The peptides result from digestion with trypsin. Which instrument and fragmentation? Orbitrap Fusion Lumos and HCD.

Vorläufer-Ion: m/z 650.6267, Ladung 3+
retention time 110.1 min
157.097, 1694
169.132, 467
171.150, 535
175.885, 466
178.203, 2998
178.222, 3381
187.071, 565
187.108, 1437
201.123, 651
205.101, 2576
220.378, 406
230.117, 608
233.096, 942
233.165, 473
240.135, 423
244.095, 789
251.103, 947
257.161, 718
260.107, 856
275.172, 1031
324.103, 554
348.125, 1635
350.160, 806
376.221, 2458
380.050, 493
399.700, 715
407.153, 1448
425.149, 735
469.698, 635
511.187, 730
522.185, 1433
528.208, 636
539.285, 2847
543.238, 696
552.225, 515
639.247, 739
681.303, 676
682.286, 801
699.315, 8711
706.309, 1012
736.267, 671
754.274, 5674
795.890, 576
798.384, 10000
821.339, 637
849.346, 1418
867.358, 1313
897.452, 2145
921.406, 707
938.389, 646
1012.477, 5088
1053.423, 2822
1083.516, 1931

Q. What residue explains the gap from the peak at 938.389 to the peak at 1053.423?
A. The gap is 115.034, which matches aspartate (D), residue mass 115.027.

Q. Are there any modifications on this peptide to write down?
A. Yes, list carbamidomethylation on C12.

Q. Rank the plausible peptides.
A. TMDYQDLADVVC(+57.02)YTQK [0.99]

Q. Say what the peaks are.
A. 275.172 [y2] | 376.221 [y3] | 539.285 [y4] | 699.315 [y5] | 350.160 [y5 2+] | 798.384 [y6] | 399.700 [y6 2+] | 897.452 [y7] | 1012.477 [y8] | 1083.516 [y9] | 233.096 [b2] | 348.125 [b3] | 511.187 [b4] | 639.247 [b5] | 754.274 [b6] | 867.358 [b7] | 938.389 [b8] | 1053.423 [b9] | 257.161 [y2-H2O] | 681.303 [y5-H2O] | 682.286 [y5-NH3] | 736.267 [b6-H2O] | 849.346 [b7-H2O] | 205.101 [a2] | 187.071 [AD internal] | 244.095 [QD internal] | 260.107 [VC(+57.02) internal] | 324.103 [C(+57.02)Y internal] | 425.149 [C(+57.02)YT internal] | 522.185 [DYQD internal]

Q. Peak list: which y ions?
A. y2, y3, y4, y5, y6, y7, y8 and y9.

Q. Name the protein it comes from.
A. Group XIIA secretory phospholipase A2 (CFI, F7HTT9), residues 202 to 217 (shared; other genes: 1).